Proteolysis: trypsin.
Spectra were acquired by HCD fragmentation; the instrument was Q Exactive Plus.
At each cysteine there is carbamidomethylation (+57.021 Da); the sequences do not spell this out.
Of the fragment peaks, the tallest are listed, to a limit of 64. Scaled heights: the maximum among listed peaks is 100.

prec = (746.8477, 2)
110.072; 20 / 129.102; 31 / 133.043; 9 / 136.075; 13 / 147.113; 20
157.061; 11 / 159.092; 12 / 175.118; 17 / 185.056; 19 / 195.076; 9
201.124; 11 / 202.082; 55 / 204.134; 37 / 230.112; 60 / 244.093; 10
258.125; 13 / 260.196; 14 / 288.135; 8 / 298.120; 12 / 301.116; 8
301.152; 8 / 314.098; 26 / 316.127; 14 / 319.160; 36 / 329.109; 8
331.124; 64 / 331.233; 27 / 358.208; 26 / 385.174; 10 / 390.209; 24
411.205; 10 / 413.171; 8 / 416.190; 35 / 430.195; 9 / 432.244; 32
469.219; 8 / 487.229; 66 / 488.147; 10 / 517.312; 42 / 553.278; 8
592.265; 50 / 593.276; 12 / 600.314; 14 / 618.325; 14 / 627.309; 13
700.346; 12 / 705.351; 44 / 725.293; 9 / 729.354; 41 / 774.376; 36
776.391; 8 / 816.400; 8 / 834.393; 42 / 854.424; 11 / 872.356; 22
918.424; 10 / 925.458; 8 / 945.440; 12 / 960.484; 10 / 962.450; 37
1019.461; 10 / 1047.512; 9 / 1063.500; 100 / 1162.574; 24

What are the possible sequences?
SNEVTQEISDNTR (firm, 99%)

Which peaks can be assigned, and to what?
175.118 = y1; 185.056 = b2-NH3; 201.124 = internal VT; 202.082 = b2; 230.112 = internal TQ; 244.093 = internal NE; 314.098 = b3-NH3; 331.124 = b3; 390.209 = y3; 413.171 = b4-NH3; 430.195 = b4; 487.229 = y4-H2O; 592.265 = y5; 705.351 = y6; 834.393 = y7; 962.450 = y8; 1063.500 = y9; 1162.574 = y10

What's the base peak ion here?
At m/z 1063.500 the ion is y9, which denotes the last 9 residues (TQEISDNTR), charge 1+.

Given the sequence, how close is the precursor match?
The calculated m/z is 746.8473, so the error is +0.5 ppm.

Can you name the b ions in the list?
b2, b3 and b4.

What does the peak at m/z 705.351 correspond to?
m/z 705.351 represents y6, namely the last 6 residues (ISDNTR), charge 1+.